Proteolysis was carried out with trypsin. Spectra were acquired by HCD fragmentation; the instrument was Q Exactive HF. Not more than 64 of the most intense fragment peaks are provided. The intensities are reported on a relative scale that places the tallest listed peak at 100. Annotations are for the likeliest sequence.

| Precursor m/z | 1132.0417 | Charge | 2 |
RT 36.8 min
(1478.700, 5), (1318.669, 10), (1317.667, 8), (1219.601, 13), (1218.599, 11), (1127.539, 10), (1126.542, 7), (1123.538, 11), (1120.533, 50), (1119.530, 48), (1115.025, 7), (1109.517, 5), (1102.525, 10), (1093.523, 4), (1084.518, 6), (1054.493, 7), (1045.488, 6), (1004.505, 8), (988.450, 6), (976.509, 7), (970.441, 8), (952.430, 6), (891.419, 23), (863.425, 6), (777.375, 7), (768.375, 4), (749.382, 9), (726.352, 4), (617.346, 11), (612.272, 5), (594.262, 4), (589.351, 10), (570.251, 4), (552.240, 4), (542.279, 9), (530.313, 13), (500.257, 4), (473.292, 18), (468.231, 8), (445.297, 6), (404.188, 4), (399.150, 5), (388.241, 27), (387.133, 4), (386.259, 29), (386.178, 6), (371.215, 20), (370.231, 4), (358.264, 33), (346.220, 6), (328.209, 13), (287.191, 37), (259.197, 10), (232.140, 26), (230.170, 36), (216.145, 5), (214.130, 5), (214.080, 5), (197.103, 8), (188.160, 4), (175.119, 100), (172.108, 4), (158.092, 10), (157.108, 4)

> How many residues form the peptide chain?
Length: 19 residues.

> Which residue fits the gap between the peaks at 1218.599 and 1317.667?
The match is valine (V): gap 99.068, residue mass 99.068.

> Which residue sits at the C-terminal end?
R, arginine.

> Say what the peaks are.
157.108 y(1)-H2O
158.092 y(1)-NH3
175.119 y(1)
214.130 internal GR
230.170 whole tag
259.197 a(1)
287.191 b(1)
358.264 a(2)
370.231 y(3)-H2O
371.215 y(3)-NH3
386.178 internal GDGR
386.259 b(2)
387.133 internal C(cam)PE
388.241 y(3)
399.150 internal PEGD
445.297 a(3)
473.292 b(3)
530.313 b(4)
542.279 y(5)-H2O
589.351 a(5)
612.272 internal PEGDGR
617.346 b(5)
749.382 a(6)
768.375 y(7)-H2O
777.375 b(6)
863.425 a(7)
891.419 b(7)
976.509 a(8)
1004.505 b(8)
1045.488 y(9)
1119.530 b(9)
1120.533 b(9) isotope
1123.538 parent-NH3++
1126.542 y(10)-H2O
1127.539 y(10)-H2O isotope
1218.599 b(10)
1219.601 b(10) isotope
1317.667 b(11)
1318.669 b(11) isotope

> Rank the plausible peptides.
1. (tmt)-GVSGSC(cam)NIDVVC(cam)PEGDGRR, probability 99%

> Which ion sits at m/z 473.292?
That's b(3) at m/z 473.292, in other words the first 3 residues (GVS), charge 1+.

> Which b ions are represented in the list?
b1, b2, b3, b4, b5, b6, b7, b8, b9, b10 and b11.

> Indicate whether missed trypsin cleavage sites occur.
Count: 1. Location: after R18.

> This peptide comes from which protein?
Protease 1 (P15636, Achromobacter lyticus), residues 206 to 224.